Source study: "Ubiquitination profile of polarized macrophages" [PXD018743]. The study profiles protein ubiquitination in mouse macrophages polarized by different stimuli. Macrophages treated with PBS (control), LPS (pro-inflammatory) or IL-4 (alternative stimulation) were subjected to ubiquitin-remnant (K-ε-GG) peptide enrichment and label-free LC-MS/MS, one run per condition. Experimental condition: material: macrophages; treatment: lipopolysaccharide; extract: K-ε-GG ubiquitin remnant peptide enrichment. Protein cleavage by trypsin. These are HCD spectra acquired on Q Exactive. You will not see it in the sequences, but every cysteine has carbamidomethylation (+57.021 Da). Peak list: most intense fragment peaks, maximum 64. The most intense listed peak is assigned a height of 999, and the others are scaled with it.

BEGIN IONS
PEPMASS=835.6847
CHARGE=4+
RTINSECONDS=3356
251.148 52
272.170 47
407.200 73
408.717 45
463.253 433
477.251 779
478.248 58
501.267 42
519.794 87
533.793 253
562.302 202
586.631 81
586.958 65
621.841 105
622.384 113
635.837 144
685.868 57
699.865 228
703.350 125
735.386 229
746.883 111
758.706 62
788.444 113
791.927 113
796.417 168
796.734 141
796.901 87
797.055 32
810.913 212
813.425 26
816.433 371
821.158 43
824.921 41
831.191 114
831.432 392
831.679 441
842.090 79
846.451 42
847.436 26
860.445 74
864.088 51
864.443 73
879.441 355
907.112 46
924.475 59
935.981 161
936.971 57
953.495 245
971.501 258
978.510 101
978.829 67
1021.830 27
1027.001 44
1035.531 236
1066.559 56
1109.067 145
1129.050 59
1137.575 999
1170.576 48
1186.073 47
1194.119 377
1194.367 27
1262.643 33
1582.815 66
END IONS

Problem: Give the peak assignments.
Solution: 1137.575: y19²⁺, 477.251: b8²⁺, 831.679: prec-NH3⁴⁺ iso1, 831.432: prec-NH3⁴⁺, 1194.119: y20²⁺, 816.433: b7, 879.441: y14²⁺, 971.501: y16²⁺, 533.793: b9²⁺, 953.495: b8, 1035.531: y17²⁺, 735.386: b13²⁺, 699.865: b12²⁺, 810.913: y13²⁺, 562.302: b10²⁺, 796.417: y20³⁺, 935.981: y15²⁺, 1109.067: y18²⁺, 635.837: b11²⁺, 703.350: b6, 831.191: prec-H2O⁴⁺, 788.444: a7, 622.384: y5, 791.927: b14²⁺, 746.883: y12²⁺, 978.510: y25³⁺, 586.631: y14³⁺, 842.090: y21³⁺, 860.445: b15²⁺, 407.200: b3, 758.706: y19³⁺, 1129.050: y19-NH3²⁺, 924.475: b16²⁺, 251.148: internal LH, 864.088: b22³⁺, 272.170: y2, 408.717: b7²⁺, 1027.001: y17-NH3²⁺, 501.267: y8²⁺, 1262.643: y21²⁺

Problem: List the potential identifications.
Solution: YSRPAQLHIGFQALHQFCALHNQPPRPR
Confidence in the match: near certain

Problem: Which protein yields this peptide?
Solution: Ubiquitin-like modifier-activating enzyme 1 (Uba1, Q02053), residues 323 to 350.

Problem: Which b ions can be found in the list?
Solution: b3, b6, b7, b8, b9, b10, b11, b12, b13, b14, b15, b16 and b22.

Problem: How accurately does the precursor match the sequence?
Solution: -0.3 ppm, based on a calculated m/z of 835.6850.

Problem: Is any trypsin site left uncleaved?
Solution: None were missed.